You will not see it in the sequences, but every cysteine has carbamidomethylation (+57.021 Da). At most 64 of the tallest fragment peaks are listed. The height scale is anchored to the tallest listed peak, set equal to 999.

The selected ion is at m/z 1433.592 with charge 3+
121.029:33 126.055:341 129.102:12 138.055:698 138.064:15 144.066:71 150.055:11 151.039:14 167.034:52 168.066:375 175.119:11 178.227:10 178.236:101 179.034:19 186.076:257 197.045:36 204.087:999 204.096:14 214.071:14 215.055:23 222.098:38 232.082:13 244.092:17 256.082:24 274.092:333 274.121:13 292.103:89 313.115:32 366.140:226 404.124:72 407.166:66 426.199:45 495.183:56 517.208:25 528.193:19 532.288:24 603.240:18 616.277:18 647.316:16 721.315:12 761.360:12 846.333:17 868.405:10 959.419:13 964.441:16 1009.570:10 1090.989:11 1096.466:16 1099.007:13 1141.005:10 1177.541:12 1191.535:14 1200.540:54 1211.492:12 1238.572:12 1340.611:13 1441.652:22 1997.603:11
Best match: DQCIVDDITYNVNDTFHK with an N-glycan of about 2102 Da, composition not settled
Assignment confidence: 90%
Observed mass: 4297.754 Da
Assignments: 129.102 y1-H2O; 138.055 HexNAc fragment oxonium; 144.066 HexNAc fragment oxonium; 168.066 HexNAc-2H2O oxonium; 186.076 HexNAc-H2O oxonium; 204.087 HexNAc oxonium; 244.092 b2; 274.121 internal-CI; 366.140 HexHexNAc oxonium; 404.124 b3; 517.208 b4; 528.193 Hex2HexNAc oxonium; 532.288 y4; 616.277 b5; 647.316 y5; 761.360 y6; 846.333 b7; 959.419 b8; 1099.007 Y0 2+; 1200.540 Y1 2+; 1238.572 y10

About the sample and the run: Sample species: Homo sapiens. Sample details: material: nucleus pulposus; treatment: ex vivo explant culture with heavy arginine and lysine in hypoxia (1% oxygen); time: 7 days; medium: arginine- and lysine-free alpha-MEM with 10% dialysed FBS, Arg6 and Lys4. Digestion was done with trypsin. Acquired on Orbitrap Fusion Lumos with HCD.